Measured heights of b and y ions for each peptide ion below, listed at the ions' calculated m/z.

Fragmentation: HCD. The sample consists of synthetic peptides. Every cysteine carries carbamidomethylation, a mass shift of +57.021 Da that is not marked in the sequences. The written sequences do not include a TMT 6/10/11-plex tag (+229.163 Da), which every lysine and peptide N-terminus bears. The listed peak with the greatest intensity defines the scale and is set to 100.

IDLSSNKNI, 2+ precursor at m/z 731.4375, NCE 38
343.254 [35.0] b1
458.281 [100.0] b2
571.365 [22.0] b3
603.403 [11.0] y3
608.869 [18.0] b7++
658.397 [18.0] b4
665.890 [30.0] b8++
745.429 [8.0] b5
804.478 [16.0] y5
859.472 [10.0] b6
891.510 [25.0] y6
1004.594 [26.0] y7
1119.621 [26.0] y8

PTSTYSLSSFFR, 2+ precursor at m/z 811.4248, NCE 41
175.119 [75.0] y1
322.187 [18.0] y2
515.303 [25.0] b3
556.288 [18.0] y4
616.350 [42.0] b4
643.320 [17.0] y5
779.414 [58.0] b5
843.436 [22.0] y7
866.446 [100.0] b6
979.530 [36.0] b7
1006.499 [29.0] y8
1107.547 [32.0] y9
1153.594 [29.0] b9
1194.579 [25.0] y10
1295.627 [18.0] y11

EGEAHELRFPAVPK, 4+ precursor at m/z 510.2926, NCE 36
237.168 [39.0] y2++
359.213 [3.0] b1
376.276 [32.0] y1
377.190 [7.0] b5++
384.538 [10.0] b8+++
416.234 [3.0] b2
433.561 [10.0] b9+++
441.711 [6.0] b6++
465.912 [14.0] b10+++
473.328 [100.0] y2
474.952 [2.0] y10+++
489.591 [18.0] b11+++
498.253 [1.0] b7++
522.614 [1.0] b12+++
545.277 [19.0] b3
572.397 [3.0] y3
576.304 [11.0] b8++
578.874 [8.0] y8++
616.314 [17.0] b4
643.395 [14.0] y9++
649.838 [13.0] b9++
698.365 [10.0] b10++
711.925 [3.0] y10++
733.883 [61.0] b11++
740.487 [1.0] y5
753.373 [1.0] b5
783.417 [8.0] b12++
882.415 [3.0] b6

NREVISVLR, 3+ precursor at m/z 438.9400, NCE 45
175.119 [100.0] y1
250.661 [24.0] b2++
288.203 [13.0] y2
315.182 [32.0] b3++
344.213 [24.0] b1
364.716 [22.0] b4++
387.271 [8.0] y3
421.258 [11.0] b5++
464.774 [15.0] b6++
474.303 [45.0] y4
500.314 [11.0] b2
587.388 [24.0] y5
629.357 [5.0] b3
686.456 [12.0] y6
728.425 [8.0] b4
815.499 [8.0] y7
841.509 [4.0] b5
928.541 [5.0] b6

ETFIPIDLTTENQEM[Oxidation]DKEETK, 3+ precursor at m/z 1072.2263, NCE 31
546.837 [50.0] y5++
607.329 [50.0] b3
720.413 [100.0] b4
1045.577 [75.0] b7
1248.133 [75.0] y17++